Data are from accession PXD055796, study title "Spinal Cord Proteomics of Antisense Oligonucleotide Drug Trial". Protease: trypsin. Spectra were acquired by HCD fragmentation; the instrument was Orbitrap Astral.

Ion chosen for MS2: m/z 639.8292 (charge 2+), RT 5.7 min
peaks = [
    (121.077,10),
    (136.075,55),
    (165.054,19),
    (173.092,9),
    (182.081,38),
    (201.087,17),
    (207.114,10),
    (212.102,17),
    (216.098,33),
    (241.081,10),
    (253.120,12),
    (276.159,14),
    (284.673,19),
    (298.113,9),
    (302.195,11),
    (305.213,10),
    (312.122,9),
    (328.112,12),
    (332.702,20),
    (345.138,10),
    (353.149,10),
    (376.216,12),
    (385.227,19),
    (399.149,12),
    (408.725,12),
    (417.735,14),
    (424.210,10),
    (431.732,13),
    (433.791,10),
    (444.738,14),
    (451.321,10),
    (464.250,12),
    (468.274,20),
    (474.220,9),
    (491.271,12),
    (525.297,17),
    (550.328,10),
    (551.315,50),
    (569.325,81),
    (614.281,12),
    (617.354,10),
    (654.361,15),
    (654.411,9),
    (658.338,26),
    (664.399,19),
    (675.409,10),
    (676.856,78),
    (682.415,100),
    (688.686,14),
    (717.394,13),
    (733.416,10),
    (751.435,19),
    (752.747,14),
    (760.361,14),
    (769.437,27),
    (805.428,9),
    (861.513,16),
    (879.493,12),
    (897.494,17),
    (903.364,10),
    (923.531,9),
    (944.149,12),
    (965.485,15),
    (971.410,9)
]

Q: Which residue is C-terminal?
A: Tyrosine, i.e. Y.

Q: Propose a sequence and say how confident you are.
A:
1) (tmtpro)-YTISQEAY | 99%

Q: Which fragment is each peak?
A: 136.08 is Imm-Y, 182.08 is y1, 253.12 is y2, 305.21 is intact tag, 345.14 is internal-SQE, 468.27 is b1, 551.32 is b2-H2O, 569.33 is b2, 654.41 is a3, 664.40 is b3-H2O, 682.42 is b3, 751.44 is b4-H2O, 769.44 is b4, 879.49 is b5-H2O, 897.49 is b5

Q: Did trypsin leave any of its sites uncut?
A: Zero missed sites.

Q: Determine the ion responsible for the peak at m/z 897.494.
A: What appears at m/z 897.494 is b5, namely the first 5 residues (YTISQ), charge 1+.